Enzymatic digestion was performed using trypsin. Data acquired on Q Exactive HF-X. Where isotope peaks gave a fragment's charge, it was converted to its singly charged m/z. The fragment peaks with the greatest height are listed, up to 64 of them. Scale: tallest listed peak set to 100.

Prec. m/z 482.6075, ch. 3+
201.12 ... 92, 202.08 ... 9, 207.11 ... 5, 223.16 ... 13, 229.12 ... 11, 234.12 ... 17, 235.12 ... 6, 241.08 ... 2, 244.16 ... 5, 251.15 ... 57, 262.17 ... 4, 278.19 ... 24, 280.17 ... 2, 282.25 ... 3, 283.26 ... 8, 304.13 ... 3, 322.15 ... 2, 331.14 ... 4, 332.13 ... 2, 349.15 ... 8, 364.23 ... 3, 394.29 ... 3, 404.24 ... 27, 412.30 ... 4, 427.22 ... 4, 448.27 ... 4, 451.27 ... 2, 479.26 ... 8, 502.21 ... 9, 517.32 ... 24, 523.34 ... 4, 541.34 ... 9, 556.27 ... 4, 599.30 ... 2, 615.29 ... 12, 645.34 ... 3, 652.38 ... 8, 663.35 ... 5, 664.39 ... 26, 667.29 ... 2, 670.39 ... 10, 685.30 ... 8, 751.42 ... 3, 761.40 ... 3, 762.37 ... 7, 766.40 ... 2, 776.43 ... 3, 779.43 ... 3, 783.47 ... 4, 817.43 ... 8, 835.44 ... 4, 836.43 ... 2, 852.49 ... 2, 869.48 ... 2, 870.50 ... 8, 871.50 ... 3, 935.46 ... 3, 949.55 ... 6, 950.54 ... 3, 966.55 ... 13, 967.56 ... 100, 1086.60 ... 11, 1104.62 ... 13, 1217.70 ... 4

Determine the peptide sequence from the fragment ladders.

The neutral mass is 1444.801 Da for the 3+ precursor at m/z 482.6075.

y series, C-terminal residue first, counted from water plus a proton (19.018):
y 283.26: +264.24 = a gap (residues unknown)
y 412.30: +129.04 = E
y 541.34: +129.04 = E
y 670.39: +129.05 = E
y 783.47: +113.08 = L/I
y 870.50: +87.03 = S
y 967.56: +97.06 = P
y 1104.62: +137.06 = H
y 1217.70: +113.08 = L/I
Taking the last y ion from MH+ leaves 228.11 = tentatively D + L/I, or E + V, or M + P, order unknown

b ladder, read from the N-terminal end, beginning with a proton (1.007):
b2 229.12: +228.11 = tentatively D + L/I, or E + V, or M + P, order unknown
b4 479.26: +250.14 = tentatively H + L/I, order unknown
b6 663.35: +184.09 = tentatively P + S, order unknown
b7 776.43: +113.08 = L/I

Putting the steps together: [228.11]LHPSLEEE[264.24]. This is not a full sequence. Leu and Ile weigh the same, so both are written L.

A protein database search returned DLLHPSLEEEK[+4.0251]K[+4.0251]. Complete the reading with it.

228.11 = DL (calculated 228.111)
264.24 = K[+4.0251]K[+4.0251] (calculated 264.240)
Whole peptide: calculated 1444.801 Da, measured 1444.801.

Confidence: very high
Fragment ions:
m/z 201.12: a2+
m/z 223.16: int. LH-CO
m/z 229.12: b2+
m/z 251.15: int. LH
m/z 262.17: y4-H2O++
m/z 283.26: y2+
m/z 322.15: int. HPS
m/z 364.23: int. LLH
m/z 394.29: y3-H2O+
m/z 412.30: y3+
m/z 427.22: int. PSLE
m/z 451.27: a4+
m/z 479.26: b4+
m/z 523.34: y4-H2O+
m/z 541.34: y4+
m/z 556.27: int. PSLEE
m/z 645.34: b6-H2O+
m/z 652.38: y5-H2O+
m/z 663.35: b6+
m/z 670.39: y5+
m/z 685.30: int. PSLEEE
m/z 776.43: b7+
m/z 783.47: y6+
m/z 852.49: y7-H2O+
m/z 870.50: y7+
m/z 949.55: y8-H2O+
m/z 967.56: y8+
m/z 1086.60: y9-H2O+
m/z 1104.62: y9+
m/z 1217.70: y10+